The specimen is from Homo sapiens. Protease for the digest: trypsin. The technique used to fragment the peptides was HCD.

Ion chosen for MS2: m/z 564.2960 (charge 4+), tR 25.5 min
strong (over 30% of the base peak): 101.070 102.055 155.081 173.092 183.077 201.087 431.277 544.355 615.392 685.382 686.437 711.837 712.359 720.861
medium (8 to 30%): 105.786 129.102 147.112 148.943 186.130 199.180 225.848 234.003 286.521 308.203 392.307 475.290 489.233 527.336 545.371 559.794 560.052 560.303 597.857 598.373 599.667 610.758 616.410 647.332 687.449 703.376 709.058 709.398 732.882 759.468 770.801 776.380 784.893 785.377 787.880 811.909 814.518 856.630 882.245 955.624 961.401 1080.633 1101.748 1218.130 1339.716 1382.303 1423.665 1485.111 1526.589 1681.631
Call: EAEQEAARRAQAEQAALRQK
Probability: 0.90
Modified residues: none; Calculated mass: 2253.1574 Da; Precursor error: -1.1 ppm; Matched intensity: 55%; From protein: Plectin (PLEC, Q15149); Protein positions: 2278-2297; Observed mass: 2253.155 Da
Peak annotations:
- y1 +K, 147.112
- y3 +RQ, 431.277
- y4 +L, 544.355
- y5 +A, 615.392
- y5^2+, 308.203
- y6 +A, 686.437
- y12^2+, 685.382
- y16^3+, 599.667
- y19^3+ +AEQ, 709.058
- b2 +EA, 201.087
- y1-18, 129.102
- y4-17, 527.336
- y5-17, 598.373
- b2-18, 183.077
- b13-17, 1423.665
- b13-18^2+, 711.837
- a1, 102.055
- a2, 173.092
- precursor-18^4+, 559.794
- imm. Q, 101.070
- y19^3+ M+1, 709.398